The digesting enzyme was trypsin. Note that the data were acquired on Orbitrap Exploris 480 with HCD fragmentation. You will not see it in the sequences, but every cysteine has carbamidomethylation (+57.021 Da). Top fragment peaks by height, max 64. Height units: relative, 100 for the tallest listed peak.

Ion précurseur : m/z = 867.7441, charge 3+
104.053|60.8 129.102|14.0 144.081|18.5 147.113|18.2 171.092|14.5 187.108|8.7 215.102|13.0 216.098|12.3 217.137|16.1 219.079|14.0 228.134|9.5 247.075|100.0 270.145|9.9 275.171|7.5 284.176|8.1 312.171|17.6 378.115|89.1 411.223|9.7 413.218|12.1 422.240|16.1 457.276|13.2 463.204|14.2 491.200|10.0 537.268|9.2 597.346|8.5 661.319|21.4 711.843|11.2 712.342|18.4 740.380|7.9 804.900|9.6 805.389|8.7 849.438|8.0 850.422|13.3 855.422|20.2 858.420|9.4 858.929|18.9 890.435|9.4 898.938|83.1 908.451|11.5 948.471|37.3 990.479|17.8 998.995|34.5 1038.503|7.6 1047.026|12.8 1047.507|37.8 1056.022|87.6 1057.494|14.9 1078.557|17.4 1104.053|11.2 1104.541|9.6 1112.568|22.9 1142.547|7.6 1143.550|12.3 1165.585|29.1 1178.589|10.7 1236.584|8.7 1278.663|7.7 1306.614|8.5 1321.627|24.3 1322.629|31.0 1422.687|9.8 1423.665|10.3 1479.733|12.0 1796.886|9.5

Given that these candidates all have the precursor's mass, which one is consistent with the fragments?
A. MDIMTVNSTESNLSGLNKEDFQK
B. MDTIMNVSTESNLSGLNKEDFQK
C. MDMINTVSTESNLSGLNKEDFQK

C

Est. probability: 0.99
Fragment matches: [(247.075, "b2+"), (378.115, "b3+"), (1056.022, "y19++"), (898.938, "y16++"), (104.053, "Imm-M"), (1047.507, "y19-NH3++"), (948.471, "y17++"), (998.995, "y18++"), (1165.585, "y10+"), (1112.568, "y20++"), (855.422, "y15++"), (147.113, "y1+"), (990.479, "y18-NH3++"), (1078.557, "y9+"), (422.240, "y3+"), (463.204, "a4+"), (129.102, "y1-H2O+"), (219.079, "a2+"), (216.098, "internal NT"), (1479.733, "y13+"), (908.451, "y7+"), (1104.053, "y20-NH3++"), (491.200, "b4+"), (804.900, "y14++"), (228.134, "internal IN"), (1796.886, "y16+"), (890.435, "y7-H2O+"), (537.268, "y4+"), (187.108, "internal VS"), (740.380, "y13++"), (1278.663, "y11+"), (275.171, "y2+")]